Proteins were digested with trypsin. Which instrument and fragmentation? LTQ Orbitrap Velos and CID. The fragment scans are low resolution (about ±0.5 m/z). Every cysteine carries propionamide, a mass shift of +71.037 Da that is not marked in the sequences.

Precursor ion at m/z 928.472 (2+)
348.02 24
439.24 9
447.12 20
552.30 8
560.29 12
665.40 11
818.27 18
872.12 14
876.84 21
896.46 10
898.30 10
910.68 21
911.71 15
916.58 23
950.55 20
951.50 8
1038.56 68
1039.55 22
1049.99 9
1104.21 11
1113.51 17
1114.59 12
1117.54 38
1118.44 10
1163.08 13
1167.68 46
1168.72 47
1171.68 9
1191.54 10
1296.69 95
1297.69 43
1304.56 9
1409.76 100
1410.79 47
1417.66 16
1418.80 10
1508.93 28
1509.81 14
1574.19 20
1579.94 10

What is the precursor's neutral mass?
1854.929 Da; that is (m/z − 1.00728) times 2.

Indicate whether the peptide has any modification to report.
The answer is yes: oxidation on M1.

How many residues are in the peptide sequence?
It has 15 residues.

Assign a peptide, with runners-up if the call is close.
{"M(+15.99)EAVIEEPYILIYEK": 0.99}

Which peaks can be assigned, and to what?
439.24,y3
552.30,y4
665.40,y5
1038.56,y8
1167.68,y9
1296.69,y10
1409.76,y11
1508.93,y12
1579.94,y13
348.02,b3
447.12,b4
560.29,b5
818.27,b7
1191.54,b10
1304.56,b11
1417.66,b12
1039.55,y8 iso1
1297.69,y10 iso1
1410.79,y11 iso1
1418.80,b12 iso1
1509.81,y12 iso1

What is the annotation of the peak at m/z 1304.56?
m/z 1304.56 is assigned as b11, that is, the first 11 residues (MEAVIEEPYIL), charge 1+.

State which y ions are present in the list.
y3, y4, y5, y8, y9, y10, y11, y12 and y13.

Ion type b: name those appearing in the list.
b3, b4, b5, b7, b10, b11 and b12.

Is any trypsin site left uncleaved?
There are none.